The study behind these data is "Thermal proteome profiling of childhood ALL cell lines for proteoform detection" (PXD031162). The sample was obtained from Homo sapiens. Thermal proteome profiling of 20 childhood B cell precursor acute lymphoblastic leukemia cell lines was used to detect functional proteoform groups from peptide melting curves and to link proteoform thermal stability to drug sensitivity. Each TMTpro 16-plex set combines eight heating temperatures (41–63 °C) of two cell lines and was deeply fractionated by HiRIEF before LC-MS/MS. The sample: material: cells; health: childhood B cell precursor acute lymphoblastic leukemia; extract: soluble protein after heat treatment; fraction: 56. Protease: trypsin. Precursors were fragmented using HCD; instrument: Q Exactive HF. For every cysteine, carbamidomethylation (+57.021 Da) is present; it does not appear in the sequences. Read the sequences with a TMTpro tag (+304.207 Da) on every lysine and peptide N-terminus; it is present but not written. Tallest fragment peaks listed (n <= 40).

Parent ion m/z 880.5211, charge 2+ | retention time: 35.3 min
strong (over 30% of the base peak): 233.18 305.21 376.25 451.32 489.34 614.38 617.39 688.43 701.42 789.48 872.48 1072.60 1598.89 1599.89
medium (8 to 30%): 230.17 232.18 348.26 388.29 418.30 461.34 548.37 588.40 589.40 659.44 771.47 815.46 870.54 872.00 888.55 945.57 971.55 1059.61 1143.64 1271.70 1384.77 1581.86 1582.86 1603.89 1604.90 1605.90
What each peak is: y1 at 451.32, y2 at 614.38, y3 at 701.42, y4 at 815.46, y5 at 872.48, y6 at 971.55, y7 at 1072.60, y8 at 1143.64, y9 at 1271.70, y10 at 1384.77, b1 at 376.25, b2 at 489.34, b3 at 617.39, b4 at 688.43, b5 at 789.48, b6 at 888.55, b7 at 945.57, b8 at 1059.61, b5-H2O at 771.47, b6-H2O at 870.54, a1 at 348.26, a2 at 461.34, a3 at 589.40, p-NH3++ at 872.00, tag ion at 305.21
Candidates:
- ALQATVGNSYK, 90%
Theoretical neutral mass: 1759.0125 Da
Precursor mass error: +8.6 ppm
Backbone bonds with an ion: 10 of 10
Protein match: Lysosome-associated membrane glycoprotein 1 (LAMP1, P11279)
Protein positions: 327-337
Observed mass: 1759.028 Da